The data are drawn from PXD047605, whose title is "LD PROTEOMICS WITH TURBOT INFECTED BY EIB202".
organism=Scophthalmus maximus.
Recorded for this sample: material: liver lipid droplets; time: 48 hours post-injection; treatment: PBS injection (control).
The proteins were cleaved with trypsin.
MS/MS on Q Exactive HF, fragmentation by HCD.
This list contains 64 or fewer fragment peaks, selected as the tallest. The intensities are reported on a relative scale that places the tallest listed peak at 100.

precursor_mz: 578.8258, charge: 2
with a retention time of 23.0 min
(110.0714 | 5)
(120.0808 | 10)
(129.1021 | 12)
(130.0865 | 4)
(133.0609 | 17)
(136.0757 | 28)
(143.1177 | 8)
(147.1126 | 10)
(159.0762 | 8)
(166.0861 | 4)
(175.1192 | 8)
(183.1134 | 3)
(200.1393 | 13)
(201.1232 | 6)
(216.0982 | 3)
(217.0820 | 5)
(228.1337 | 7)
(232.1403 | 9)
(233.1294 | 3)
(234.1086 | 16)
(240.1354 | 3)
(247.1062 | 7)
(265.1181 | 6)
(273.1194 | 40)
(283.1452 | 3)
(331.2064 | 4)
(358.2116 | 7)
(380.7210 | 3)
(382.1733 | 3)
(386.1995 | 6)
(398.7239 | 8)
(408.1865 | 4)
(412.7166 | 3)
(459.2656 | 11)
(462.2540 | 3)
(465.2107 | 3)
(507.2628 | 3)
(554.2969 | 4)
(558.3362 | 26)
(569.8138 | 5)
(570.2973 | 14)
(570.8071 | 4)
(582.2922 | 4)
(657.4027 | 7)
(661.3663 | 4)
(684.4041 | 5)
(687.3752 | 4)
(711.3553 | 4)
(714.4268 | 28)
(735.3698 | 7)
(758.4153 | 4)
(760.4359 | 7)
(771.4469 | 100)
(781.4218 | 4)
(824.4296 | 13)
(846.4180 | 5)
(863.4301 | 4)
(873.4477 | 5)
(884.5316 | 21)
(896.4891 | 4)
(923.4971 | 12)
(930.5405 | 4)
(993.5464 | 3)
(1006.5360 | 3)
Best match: TGNLGGVVQVGR
Reliability: 0.99
Modifications: none; Theoretical neutral mass: 1155.6360 Da; Intensity explained: 49%; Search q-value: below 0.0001; Observed mass: 1155.637 Da; Order not fixed by the main ion series: T1-G2
Peak assignments: b2 = 159.0762, y1 = 175.1192, int NL-CO = 200.1393, int NL = 228.1337, y2 = 232.1403, b3 = 273.1194, y3 = 331.2064, b4 = 386.1995, y4 = 459.2656, y5 = 558.3362, precursor-H2O^2 = 569.8138, b7-NH3 = 582.2922, y6 = 657.4027, y7 = 714.4268, y8 = 771.4469, y9 = 884.5316